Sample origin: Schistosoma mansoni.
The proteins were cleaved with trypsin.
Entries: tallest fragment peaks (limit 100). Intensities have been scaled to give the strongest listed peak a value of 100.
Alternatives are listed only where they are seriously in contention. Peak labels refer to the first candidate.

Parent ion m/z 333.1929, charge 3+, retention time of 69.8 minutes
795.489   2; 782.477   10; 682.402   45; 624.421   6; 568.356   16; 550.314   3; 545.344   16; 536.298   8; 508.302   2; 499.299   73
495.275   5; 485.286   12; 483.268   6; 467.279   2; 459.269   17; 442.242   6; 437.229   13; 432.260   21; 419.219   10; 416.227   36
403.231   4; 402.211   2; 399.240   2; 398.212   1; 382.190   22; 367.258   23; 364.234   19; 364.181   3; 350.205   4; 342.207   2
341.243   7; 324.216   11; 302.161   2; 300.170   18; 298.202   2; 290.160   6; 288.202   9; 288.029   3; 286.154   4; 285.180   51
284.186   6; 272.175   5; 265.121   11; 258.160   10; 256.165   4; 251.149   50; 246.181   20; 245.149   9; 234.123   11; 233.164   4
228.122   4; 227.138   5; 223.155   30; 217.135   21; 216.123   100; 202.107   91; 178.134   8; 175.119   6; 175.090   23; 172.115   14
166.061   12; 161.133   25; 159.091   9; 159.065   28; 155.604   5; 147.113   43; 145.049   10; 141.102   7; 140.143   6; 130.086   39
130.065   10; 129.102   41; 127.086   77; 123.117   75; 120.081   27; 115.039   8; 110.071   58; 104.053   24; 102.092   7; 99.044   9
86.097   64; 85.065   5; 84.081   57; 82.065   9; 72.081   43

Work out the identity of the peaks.
147.113 = y1+ +K; 246.181 = y2+ +V; 432.260 = y3+ +W; 545.344 = y4+ +I; 682.402 = y5+ +H; 795.489 = y6+ +L; 129.102 = y1-H2O+; 130.086 = y1-NH3+; 175.090 = a2+; 364.234 = internal LHI; 382.190 = internal MLH; 399.240 = internal IWV; 437.229 = internal HIW; 495.275 = internal MLHI; 536.298 = internal HIWV; 550.314 = internal LHIW; 72.081 = imm(V); 84.081 = imm(K-NH3); 86.097 = imm(L/I); 104.053 = imm(M); 110.071 = imm(H); 159.091 = imm(W)

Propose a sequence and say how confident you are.
AMLHIWVK
Estimated confidence: 0.99

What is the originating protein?
EF-hand domain-containing protein (A0A5K4FCA5), residues 254 to 261.

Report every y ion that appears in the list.
y1, y2, y3, y4, y5 and y6.